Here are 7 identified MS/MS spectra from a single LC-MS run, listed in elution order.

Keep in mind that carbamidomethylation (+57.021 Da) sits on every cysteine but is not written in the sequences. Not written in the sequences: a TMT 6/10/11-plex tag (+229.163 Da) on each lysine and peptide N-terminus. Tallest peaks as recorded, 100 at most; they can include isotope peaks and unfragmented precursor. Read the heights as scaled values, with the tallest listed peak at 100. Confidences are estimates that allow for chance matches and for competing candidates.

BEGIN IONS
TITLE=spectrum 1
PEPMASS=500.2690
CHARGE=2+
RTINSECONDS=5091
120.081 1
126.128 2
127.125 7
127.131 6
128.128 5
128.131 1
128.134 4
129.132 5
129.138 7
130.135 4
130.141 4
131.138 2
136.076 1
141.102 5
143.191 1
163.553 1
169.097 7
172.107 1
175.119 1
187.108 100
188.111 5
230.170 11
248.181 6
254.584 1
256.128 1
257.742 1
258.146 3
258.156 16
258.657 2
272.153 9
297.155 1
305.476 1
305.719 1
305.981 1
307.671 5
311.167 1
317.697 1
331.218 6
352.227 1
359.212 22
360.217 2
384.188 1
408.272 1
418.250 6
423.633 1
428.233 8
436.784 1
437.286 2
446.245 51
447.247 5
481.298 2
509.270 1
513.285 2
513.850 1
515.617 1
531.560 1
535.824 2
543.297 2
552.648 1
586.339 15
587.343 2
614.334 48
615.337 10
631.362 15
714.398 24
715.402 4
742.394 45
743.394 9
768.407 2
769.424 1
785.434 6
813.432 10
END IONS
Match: ESPAQAPA (0.99)
Modifications: only the fixed ones
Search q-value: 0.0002
Precursor neutral mass: 998.523 Da
Peak assignments: 187.11 -> y(2) | 446.25 -> b(2) | 614.33 -> b(4) | 742.39 -> b(5) | 714.40 -> a(5) | 359.21 -> b(1) | 586.34 -> a(4) | 230.17 -> tag ion | 615.34 -> b(4) 13C | 813.43 -> b(6) | 743.39 -> b(5) 13C | 428.23 -> b(2)-H2O | 127.13 -> tag reporter | 129.14 -> tag reporter | 169.10 -> y(2)-H2O | 418.25 -> a(2) | 331.22 -> a(1) | 785.43 -> a(6) | 127.13 -> tag reporter | 447.25 -> b(2) 13C | 129.13 -> tag reporter | 188.11 -> y(2) 13C | 128.13 -> tag reporter | 128.13 -> tag reporter | 130.14 -> tag reporter | 130.14 -> tag reporter | 715.40 -> a(5) 13C | 258.15 -> y(3) | 543.30 -> b(3) | 126.13 -> tag reporter | 587.34 -> a(4) 13C | 360.22 -> b(1) 13C | 131.14 -> tag reporter | 297.16 -> internal PAQ | 256.13 -> internal SPA | 384.19 -> internal SPAQ | 128.13 -> tag reporter

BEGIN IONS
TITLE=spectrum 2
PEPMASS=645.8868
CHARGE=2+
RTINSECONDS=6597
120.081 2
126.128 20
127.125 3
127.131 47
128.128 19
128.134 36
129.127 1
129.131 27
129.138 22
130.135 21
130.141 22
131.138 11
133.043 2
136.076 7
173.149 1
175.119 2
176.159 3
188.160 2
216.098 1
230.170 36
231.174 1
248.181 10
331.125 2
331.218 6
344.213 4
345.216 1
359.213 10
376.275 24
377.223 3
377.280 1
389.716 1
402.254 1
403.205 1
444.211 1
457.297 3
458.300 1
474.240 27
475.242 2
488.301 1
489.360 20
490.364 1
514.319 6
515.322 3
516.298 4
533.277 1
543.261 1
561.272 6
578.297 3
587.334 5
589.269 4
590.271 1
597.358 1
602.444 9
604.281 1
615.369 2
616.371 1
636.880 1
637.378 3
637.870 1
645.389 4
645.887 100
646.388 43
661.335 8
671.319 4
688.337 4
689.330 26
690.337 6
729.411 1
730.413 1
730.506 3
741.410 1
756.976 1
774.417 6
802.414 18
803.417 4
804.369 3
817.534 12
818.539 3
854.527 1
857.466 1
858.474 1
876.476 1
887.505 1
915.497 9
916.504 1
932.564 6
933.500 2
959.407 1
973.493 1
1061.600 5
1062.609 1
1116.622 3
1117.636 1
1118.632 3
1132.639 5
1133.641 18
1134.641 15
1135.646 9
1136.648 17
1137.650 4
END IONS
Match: EDSQILK (0.99)
Modifications: only the fixed ones
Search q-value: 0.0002
Precursor neutral mass: 1289.759 Da
Peak assignments: 645.89 -> p++ | 127.13 -> tag reporter | 646.39 -> p++ 13C | 128.13 -> tag reporter | 230.17 -> tag ion | 129.13 -> tag reporter | 474.24 -> b(2) | 689.33 -> b(4) | 376.28 -> y(1) | 130.14 -> tag reporter | 129.14 -> tag reporter | 130.14 -> tag reporter | 126.13 -> tag reporter | 489.36 -> y(2) | 128.13 -> tag reporter | 802.41 -> b(5) | 817.53 -> y(5) | 131.14 -> tag reporter | 359.21 -> b(1) | 915.50 -> b(6) | 602.44 -> y(3) | 661.34 -> a(4) | 774.42 -> a(5) | 932.56 -> y(6) | 331.22 -> a(1) | 561.27 -> b(3) | 690.34 -> b(4) 13C | 803.42 -> b(5) 13C | 671.32 -> b(4)-H2O | 730.51 -> y(4) | 818.54 -> y(5) 13C | 637.38 -> p-NH3++ | 127.13 -> tag reporter | 475.24 -> b(2) 13C | 331.13 -> internal DSQ | 887.51 -> a(6) | 916.50 -> b(6) 13C | 636.88 -> p-H2O++ | 377.28 -> y(1) 13C | 231.17 -> tag ion 13C | 216.10 -> internal SQ | 444.21 -> internal DSQI | 533.28 -> a(3) | 129.13 -> tag reporter | 490.36 -> y(2) 13C | 543.26 -> b(3)-H2O
Probably mixed in: NLGTNQCLDVGENNR (3+), giving 175.12 -> y(1) | 403.21 -> y(3) | 457.30 -> b(2) | 514.32 -> b(3) | 589.27 -> y(5) | 615.37 -> b(4) | 688.34 -> y(6) | 729.41 -> b(5) | 857.47 -> b(6)

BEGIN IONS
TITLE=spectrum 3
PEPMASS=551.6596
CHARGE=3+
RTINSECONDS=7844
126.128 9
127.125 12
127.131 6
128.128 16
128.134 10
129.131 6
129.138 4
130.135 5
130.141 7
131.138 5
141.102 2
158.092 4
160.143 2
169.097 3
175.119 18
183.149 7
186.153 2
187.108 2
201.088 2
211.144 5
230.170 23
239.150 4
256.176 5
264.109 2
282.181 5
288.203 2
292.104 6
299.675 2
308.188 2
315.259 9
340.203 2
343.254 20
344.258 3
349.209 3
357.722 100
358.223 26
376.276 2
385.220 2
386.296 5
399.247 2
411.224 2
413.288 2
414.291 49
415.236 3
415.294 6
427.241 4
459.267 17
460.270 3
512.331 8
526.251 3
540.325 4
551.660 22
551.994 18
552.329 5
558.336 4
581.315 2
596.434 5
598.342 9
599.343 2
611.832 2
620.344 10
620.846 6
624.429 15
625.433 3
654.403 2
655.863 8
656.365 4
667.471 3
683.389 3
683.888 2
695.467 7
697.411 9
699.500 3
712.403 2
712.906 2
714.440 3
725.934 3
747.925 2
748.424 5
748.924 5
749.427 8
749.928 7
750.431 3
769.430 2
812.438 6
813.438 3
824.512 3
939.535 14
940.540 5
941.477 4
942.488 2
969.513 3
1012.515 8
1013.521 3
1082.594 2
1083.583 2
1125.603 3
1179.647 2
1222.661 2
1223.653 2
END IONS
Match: LAPLAEDVRGNLR (0.99)
Modifications: only the fixed ones
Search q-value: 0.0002
Precursor neutral mass: 1651.957 Da
Peak assignments: 357.72 -> y(6)++ | 414.29 -> b(2) | 358.22 -> y(6)++ 13C | 230.17 -> tag ion | 551.66 -> p+++ | 343.25 -> b(1) | 551.99 -> p+++ 13C | 175.12 -> y(1) | 459.27 -> y(4) | 128.13 -> tag reporter | 624.43 -> b(4) | 939.54 -> b(7) | 127.13 -> tag reporter | 128.13 -> tag reporter | 620.34 -> y(11)++ | 598.34 -> y(5)-NH3 | 126.13 -> tag reporter | 315.26 -> a(1) | 697.41 -> y(6)-NH3 | 655.86 -> y(12)++ | 1012.52 -> y(9)-NH3 | 130.14 -> tag reporter | 183.15 -> internal PL-CO | 695.47 -> b(5) | 415.29 -> b(2) 13C | 127.13 -> tag reporter | 812.44 -> y(7)-NH3 | 129.13 -> tag reporter | 620.85 -> y(11)++ 13C | 211.14 -> internal PL | 131.14 -> tag reporter | 552.33 -> p+++ 13C2 | 386.30 -> a(2) | 940.54 -> b(7) 13C | 256.18 -> internal VR | 282.18 -> internal APL | 596.43 -> a(4) | 130.14 -> tag reporter | 656.37 -> y(12)++ 13C | 158.09 -> y(1)-NH3 | 427.24 -> internal VRGN | 129.14 -> tag reporter | 941.48 -> y(8)-NH3 | 813.44 -> y(7)-NH3 13C | 625.43 -> b(4) 13C | 349.21 -> y(6)-NH3++ | 526.25 -> internal PLAED | 683.39 -> b(11)++ | 714.44 -> y(6) | 415.24 -> y(7)++ | 824.51 -> b(6) | 169.10 -> internal AP | 460.27 -> y(4) 13C | 1125.60 -> y(10)-NH3 | 667.47 -> a(5) | 1013.52 -> y(9)-NH3 13C | 344.26 -> b(1) 13C | 308.19 -> y(5)++ | 288.20 -> y(2) | 683.89 -> b(11)++ 13C | 201.09 -> internal AE | 299.68 -> y(5)-NH3++ | 942.49 -> y(8)-NH3 13C | 1222.66 -> y(11)-NH3 | 611.83 -> y(11)-NH3++ | 411.22 -> internal PLAE | 599.34 -> y(5)-NH3 13C | 1223.65 -> y(11)-NH3 13C | 141.10 -> internal AP-CO | 385.22 -> y(3)-NH3

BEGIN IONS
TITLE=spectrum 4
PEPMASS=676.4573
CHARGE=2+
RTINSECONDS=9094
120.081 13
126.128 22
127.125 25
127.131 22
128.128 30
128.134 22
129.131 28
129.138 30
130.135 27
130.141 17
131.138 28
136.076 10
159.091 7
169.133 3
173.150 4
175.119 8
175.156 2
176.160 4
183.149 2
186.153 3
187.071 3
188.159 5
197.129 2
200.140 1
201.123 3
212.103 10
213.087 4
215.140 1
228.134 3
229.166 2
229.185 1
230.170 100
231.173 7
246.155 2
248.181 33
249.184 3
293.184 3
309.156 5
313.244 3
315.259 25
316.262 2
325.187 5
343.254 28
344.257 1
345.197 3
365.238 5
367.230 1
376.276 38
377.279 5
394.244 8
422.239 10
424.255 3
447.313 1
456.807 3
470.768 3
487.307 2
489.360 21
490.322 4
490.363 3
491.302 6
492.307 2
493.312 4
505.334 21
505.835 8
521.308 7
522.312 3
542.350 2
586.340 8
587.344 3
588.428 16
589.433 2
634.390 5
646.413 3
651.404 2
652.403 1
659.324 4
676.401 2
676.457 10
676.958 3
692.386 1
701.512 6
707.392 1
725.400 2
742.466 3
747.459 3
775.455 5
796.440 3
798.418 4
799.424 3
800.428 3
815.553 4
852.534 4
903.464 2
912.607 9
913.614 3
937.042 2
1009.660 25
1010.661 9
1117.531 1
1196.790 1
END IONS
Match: LPPNIVLK (0.99)
Modifications: only the fixed ones
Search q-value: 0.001
Precursor neutral mass: 1350.900 Da
Peak assignments: 230.17 -> tag ion | 376.28 -> y(1) | 129.14 -> tag reporter | 128.13 -> tag reporter | 131.14 -> tag reporter | 343.25 -> b(1) | 129.13 -> tag reporter | 130.14 -> tag reporter | 1009.66 -> y(7) | 315.26 -> a(1) | 127.13 -> tag reporter | 126.13 -> tag reporter | 127.13 -> tag reporter | 128.13 -> tag reporter | 489.36 -> y(2) | 505.33 -> y(7)++ | 130.14 -> tag reporter | 588.43 -> y(3) | 676.46 -> p++ | 422.24 -> internal PPNI | 1010.66 -> y(7) 13C | 912.61 -> y(6) | 505.84 -> y(7)++ 13C | 231.17 -> tag ion 13C | 521.31 -> internal PPNIV | 701.51 -> y(4) | 377.28 -> y(1) 13C | 309.16 -> internal PPN | 325.19 -> internal PNI | 634.39 -> internal PPNIVL | 815.55 -> y(5) | 456.81 -> y(6)++ | 490.36 -> y(2) 13C | 913.61 -> y(6) 13C | 424.26 -> internal PNIV | 676.96 -> p++ 13C | 522.31 -> internal PPNIV 13C | 747.46 -> b(5)-NH3 | 316.26 -> a(1) 13C | 651.40 -> b(4) | 589.43 -> y(3) 13C | 344.26 -> b(1) 13C

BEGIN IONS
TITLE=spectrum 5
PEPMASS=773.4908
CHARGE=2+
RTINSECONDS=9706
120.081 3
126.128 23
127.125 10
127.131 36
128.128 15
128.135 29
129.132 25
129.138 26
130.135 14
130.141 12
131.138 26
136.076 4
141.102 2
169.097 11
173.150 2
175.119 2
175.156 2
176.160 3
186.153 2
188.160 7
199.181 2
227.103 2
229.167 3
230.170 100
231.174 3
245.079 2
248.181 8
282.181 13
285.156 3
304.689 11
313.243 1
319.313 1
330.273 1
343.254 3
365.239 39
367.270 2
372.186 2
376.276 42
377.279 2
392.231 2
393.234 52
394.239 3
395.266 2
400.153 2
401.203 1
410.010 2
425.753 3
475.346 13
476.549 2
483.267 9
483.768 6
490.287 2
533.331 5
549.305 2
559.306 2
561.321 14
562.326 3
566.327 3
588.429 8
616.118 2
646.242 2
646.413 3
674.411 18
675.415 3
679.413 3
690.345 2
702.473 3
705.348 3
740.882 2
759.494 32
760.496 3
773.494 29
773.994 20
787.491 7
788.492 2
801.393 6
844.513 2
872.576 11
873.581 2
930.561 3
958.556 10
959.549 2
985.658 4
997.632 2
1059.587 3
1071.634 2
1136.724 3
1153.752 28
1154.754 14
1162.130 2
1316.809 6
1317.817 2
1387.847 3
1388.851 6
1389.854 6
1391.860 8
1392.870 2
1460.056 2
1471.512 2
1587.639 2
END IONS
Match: YPALIGNLVK (0.99)
Modifications: only the fixed ones
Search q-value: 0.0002
Precursor neutral mass: 1544.967 Da
Peak assignments: 230.17 -> tag ion | 393.23 -> b(1) | 376.28 -> y(1) | 365.24 -> a(1) | 127.13 -> tag reporter | 759.49 -> y(5) | 128.14 -> tag reporter | 773.49 -> p++ | 1153.75 -> y(9) | 131.14 -> tag reporter | 129.14 -> tag reporter | 129.13 -> tag reporter | 126.13 -> tag reporter | 773.99 -> p++ 13C | 674.41 -> b(4) | 128.13 -> tag reporter | 561.32 -> b(3) | 1154.75 -> y(9) 13C | 130.14 -> tag reporter | 475.35 -> y(2) | 282.18 -> internal PAL | 130.14 -> tag reporter | 169.10 -> internal PA | 872.58 -> y(6) | 127.13 -> tag reporter | 958.56 -> b(7) | 588.43 -> y(3) | 787.49 -> b(5) | 533.33 -> a(3) | 985.66 -> y(7) | 136.08 -> Y immonium | 231.17 -> tag ion 13C | 646.41 -> a(4) | 562.33 -> b(3) 13C | 1136.72 -> y(9)-NH3 | 394.24 -> b(1) 13C | 760.50 -> y(5) 13C | 702.47 -> y(4) | 930.56 -> a(7) | 285.16 -> internal IGN | 675.42 -> b(4) 13C | 566.33 -> internal PALIGN | 377.28 -> y(1) 13C | 1071.63 -> b(8) | 873.58 -> y(6) 13C | 490.29 -> b(2) | 844.51 -> b(6) | 788.49 -> b(5) 13C | 141.10 -> internal PA-CO | 395.27 -> internal PALI

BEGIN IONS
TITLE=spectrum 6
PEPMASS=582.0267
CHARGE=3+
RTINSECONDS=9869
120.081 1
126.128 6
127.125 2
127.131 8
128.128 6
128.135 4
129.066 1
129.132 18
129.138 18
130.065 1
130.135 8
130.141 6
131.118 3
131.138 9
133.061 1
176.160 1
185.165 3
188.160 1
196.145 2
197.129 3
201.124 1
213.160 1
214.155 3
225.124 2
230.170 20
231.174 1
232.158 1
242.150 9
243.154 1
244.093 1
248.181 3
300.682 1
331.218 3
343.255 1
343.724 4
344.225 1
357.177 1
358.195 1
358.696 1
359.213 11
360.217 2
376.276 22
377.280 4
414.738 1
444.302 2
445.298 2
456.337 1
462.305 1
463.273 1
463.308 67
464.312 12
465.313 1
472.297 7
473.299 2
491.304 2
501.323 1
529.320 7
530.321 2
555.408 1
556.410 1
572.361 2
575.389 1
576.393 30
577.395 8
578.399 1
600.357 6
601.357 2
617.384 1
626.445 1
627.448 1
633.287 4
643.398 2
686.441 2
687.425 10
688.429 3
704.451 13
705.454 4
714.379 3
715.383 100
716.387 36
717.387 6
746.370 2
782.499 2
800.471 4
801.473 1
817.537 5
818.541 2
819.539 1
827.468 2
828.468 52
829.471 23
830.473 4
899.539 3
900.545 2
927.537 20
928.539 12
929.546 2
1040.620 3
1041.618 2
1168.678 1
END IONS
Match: EIGADLVLQISK (0.99)
Modifications: only the fixed ones
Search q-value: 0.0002
Precursor neutral mass: 1743.058 Da
Peak assignments: 715.38 -> b(5) | 463.31 -> y(2) | 828.47 -> b(6) | 716.39 -> b(5) 13C | 576.39 -> y(3) | 829.47 -> b(6) 13C | 376.28 -> y(1) | 927.54 -> b(7) | 230.17 -> tag ion | 129.14 -> tag reporter | 129.13 -> tag reporter | 704.45 -> y(4) | 928.54 -> b(7) 13C | 464.31 -> y(2) 13C | 359.21 -> b(1) | 687.43 -> y(4)-NH3 | 131.14 -> tag reporter | 242.15 -> internal LQ | 577.40 -> y(3) 13C | 130.14 -> tag reporter | 127.13 -> tag reporter | 529.32 -> b(3) | 472.30 -> b(2) | 130.14 -> tag reporter | 128.13 -> tag reporter | 126.13 -> tag reporter | 600.36 -> b(4) | 717.39 -> b(5) 13C2 | 817.54 -> y(5) | 705.45 -> y(4) 13C | 830.47 -> b(6) 13C2 | 128.14 -> tag reporter | 800.47 -> a(6) | 377.28 -> y(1) 13C | 343.72 -> y(4)-H2O++ | 899.54 -> a(7) | 1040.62 -> b(8) | 688.43 -> y(4)-NH3 13C | 185.17 -> internal LV-CO | 331.22 -> a(1) | 214.16 -> internal LQ-CO | 473.30 -> b(2) 13C | 601.36 -> b(4) 13C | 818.54 -> y(5) 13C | 686.44 -> y(4)-H2O | 929.55 -> b(7) 13C2 | 127.13 -> tag reporter | 444.30 -> a(2) | 530.32 -> b(3) 13C | 1041.62 -> b(8) 13C | 360.22 -> b(1) 13C | 572.36 -> a(4) | 445.30 -> y(2)-H2O | 900.55 -> a(7) 13C | 244.09 -> internal GAD | 344.23 -> y(4)-H2O++ 13C | 578.40 -> y(3) 13C2 | 465.31 -> y(2) 13C2 | 801.47 -> a(6) 13C | 213.16 -> internal LV | 129.07 -> internal GA | 243.15 -> internal LQ 13C | 357.18 -> internal IGAD | 231.17 -> tag ion 13C | 1168.68 -> b(9) | 501.32 -> a(3) | 819.54 -> y(5) 13C2 | 201.12 -> internal IS | 232.16 -> y(2)++

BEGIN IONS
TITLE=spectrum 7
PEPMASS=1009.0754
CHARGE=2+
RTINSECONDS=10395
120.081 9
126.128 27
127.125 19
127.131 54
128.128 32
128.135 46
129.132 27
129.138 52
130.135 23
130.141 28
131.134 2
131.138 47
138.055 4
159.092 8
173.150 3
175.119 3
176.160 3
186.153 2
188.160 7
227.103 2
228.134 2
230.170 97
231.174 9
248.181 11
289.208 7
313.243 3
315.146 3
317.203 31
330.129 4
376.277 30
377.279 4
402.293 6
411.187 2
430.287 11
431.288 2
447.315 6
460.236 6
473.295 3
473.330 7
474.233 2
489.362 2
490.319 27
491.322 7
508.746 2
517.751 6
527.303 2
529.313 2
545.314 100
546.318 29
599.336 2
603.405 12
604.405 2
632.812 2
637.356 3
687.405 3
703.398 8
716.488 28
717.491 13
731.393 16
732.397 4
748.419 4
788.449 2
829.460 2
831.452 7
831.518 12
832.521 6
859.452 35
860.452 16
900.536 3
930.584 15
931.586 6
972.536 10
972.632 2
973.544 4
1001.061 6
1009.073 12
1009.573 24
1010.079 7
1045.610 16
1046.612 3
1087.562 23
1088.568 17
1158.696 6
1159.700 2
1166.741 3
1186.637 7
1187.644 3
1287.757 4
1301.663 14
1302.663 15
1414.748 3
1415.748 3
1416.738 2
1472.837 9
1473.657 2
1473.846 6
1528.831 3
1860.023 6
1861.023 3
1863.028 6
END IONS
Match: SLDWQIDVDLLNK (0.99)
Modifications: only the fixed ones
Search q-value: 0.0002
Precursor neutral mass: 2016.136 Da
Peak assignments: 545.31 -> b(3) | 230.17 -> tag ion | 127.13 -> tag reporter | 129.14 -> tag reporter | 131.14 -> tag reporter | 128.14 -> tag reporter | 859.45 -> b(5) | 128.13 -> tag reporter | 317.20 -> b(1) | 376.28 -> y(1) | 546.32 -> b(3) 13C | 716.49 -> y(4) | 130.14 -> tag reporter | 129.13 -> tag reporter | 126.13 -> tag reporter | 490.32 -> y(2) | 1009.57 -> p++ 13C | 1087.56 -> b(7) | 130.14 -> tag reporter | 127.13 -> tag reporter | 1088.57 -> b(7) 13C | 731.39 -> b(4) | 1045.61 -> y(7) | 860.45 -> b(5) 13C | 1302.66 -> b(9) 13C | 930.58 -> y(6) | 1301.66 -> b(9) | 717.49 -> y(4) 13C | 1009.07 -> p++ | 603.41 -> y(3) | 831.52 -> y(5) | 430.29 -> b(2) | 972.54 -> b(6) | 231.17 -> tag ion 13C | 1472.84 -> y(10) | 703.40 -> a(4) | 159.09 -> W immonium | 1010.08 -> p++ 13C2 | 289.21 -> a(1) | 1186.64 -> b(8) | 831.45 -> a(5) | 491.32 -> y(2) 13C | 402.29 -> a(2) | 1473.85 -> y(10) 13C | 1158.70 -> y(8) | 931.59 -> y(6) 13C | 832.52 -> y(5) 13C | 732.40 -> b(4) 13C | 377.28 -> y(1) 13C | 330.13 -> internal DVD | 973.54 -> b(6) 13C | 1046.61 -> y(7) 13C | 315.15 -> internal WQ | 1187.64 -> b(8) 13C | 1414.75 -> b(10) | 1415.75 -> b(10) 13C | 473.30 -> y(2)-NH3 | 1159.70 -> y(8) 13C | 131.13 -> tag reporter | 228.13 -> internal LN | 604.41 -> y(3) 13C | 431.29 -> b(2) 13C | 527.30 -> b(3)-H2O

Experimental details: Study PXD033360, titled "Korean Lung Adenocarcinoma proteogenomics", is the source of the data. The material is from Homo sapiens. Conditions of this sample: material: lung tissue; clinical group: never-smoker lung adenocarcinoma without EGFR or ALK alteration; extract: tryptic peptides, high-pH reversed-phase fraction, global proteome; fraction: 4. Proteins were digested with trypsin. Acquired on Q Exactive with HCD.